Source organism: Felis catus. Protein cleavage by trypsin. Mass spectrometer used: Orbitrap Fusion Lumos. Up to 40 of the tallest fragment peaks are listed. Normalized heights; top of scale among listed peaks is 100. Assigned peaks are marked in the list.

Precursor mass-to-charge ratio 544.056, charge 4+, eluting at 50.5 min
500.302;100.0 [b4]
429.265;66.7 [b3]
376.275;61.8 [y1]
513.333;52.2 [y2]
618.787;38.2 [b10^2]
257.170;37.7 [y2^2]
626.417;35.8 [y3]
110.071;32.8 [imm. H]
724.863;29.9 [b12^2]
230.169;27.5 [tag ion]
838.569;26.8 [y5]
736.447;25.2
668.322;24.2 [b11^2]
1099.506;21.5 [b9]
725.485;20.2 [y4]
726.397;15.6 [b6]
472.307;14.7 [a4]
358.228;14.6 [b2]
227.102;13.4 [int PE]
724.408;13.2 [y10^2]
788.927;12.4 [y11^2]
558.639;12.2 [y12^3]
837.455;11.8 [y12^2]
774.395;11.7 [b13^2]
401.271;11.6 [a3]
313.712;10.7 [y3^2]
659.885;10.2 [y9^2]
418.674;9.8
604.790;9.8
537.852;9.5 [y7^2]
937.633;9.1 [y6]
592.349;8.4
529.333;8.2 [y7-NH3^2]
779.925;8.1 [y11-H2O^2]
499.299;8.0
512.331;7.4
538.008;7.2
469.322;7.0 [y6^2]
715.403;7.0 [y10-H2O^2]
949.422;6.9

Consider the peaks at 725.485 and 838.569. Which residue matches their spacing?
It works out to 113.084, which fits leucine or isoleucine (L/I) (residue mass 113.084).

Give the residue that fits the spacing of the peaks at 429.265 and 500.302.
A gap of 71.037 fits alanine (A), residue mass 71.037.

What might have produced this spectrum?
* [TMT6plex]-GAAAPEEEDHVLVLHK[TMT6plex] 99%

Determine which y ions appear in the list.
y1, y2, y3, y4, y5, y6, y7, y9, y10, y11 and y12.